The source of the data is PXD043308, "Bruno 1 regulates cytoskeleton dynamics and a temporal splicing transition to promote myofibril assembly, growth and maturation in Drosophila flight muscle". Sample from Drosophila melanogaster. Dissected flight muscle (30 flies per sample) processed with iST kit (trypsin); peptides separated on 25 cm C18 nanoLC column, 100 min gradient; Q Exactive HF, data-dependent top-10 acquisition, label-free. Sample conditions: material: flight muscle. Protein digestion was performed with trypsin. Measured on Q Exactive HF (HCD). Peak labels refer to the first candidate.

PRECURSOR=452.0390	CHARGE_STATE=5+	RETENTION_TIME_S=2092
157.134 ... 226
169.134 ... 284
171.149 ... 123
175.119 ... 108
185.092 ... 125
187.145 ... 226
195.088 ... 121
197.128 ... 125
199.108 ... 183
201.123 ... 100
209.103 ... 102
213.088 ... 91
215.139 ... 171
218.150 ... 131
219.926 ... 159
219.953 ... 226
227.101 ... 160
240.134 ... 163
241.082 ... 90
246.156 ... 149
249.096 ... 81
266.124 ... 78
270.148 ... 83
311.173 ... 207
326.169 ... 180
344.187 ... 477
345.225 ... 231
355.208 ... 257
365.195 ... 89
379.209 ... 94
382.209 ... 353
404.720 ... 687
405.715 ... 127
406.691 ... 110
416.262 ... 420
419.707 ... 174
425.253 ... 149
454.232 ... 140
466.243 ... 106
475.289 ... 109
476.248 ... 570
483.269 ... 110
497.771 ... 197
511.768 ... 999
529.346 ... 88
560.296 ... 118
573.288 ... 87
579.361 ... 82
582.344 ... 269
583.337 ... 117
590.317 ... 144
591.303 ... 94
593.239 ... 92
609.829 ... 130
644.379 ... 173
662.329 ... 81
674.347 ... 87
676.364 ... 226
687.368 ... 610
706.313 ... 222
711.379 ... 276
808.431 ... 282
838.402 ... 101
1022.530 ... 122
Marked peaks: 218.15 (y2 +AK) | 355.21 (y3 +H) | 483.27 (y4 +Q) | 711.38 (y6 +EV) | 808.43 (y7 +P) | 404.72 (y7++) | 270.15 (y7+++) | 379.21 (b4) | 476.25 (b10++) | 1022.53 (b11 +A) | 511.77 (b11++) | 560.30 (b12++ +P) | 609.83 (b13++ +V) | 674.35 (b14++ +E) | 201.12 (y2-NH3) | 466.24 (y4-NH3) | 157.13 (a2) | 266.12 (int AHG) | 326.17 (int PVE) | 365.20 (int VQH) | 454.23 (int PEVQ) | 662.33 (int PEVQHA)
Best match: ALGHVAHAHGAPVETPEVQHAK
ID confidence: 99%
Mods: none
Formula: C99H154N32O29
Theoretical neutral mass: 2255.1559 Da
Error: +1.2 ppm
Share of listed intensity explained: 40%
Backbone bonds with an ion: 11 of 21
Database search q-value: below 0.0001
Organism: Drosophila melanogaster
Precursor neutral mass: 2255.159 Da